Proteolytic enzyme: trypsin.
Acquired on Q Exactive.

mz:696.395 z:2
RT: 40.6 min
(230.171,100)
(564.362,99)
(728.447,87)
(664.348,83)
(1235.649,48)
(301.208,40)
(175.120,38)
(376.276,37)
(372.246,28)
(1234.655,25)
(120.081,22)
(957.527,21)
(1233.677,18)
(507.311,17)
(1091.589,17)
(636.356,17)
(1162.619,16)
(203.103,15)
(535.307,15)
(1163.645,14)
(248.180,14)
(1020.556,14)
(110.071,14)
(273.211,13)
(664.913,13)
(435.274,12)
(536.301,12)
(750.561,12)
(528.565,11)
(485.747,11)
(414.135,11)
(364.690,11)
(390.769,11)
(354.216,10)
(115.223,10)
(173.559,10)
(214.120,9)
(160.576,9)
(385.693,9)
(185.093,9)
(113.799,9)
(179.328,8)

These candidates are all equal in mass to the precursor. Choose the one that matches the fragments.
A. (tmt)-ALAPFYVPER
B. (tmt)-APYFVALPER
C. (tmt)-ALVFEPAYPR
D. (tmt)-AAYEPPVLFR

(D)
Matched b and y ions: 3 for A, 3 for B, 3 for C and 10 for D.

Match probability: 99%
Peak identities:
  120.081 immonium F
  175.120 y1
  230.171 cleaved tag
  273.211 a1
  301.208 b1
  372.246 b2
  435.274 y3
  507.311 a3
  535.307 b3
  636.356 a4
  664.348 b4
  728.447 y6
  957.527 b7
  1020.556 y8
  1091.589 y9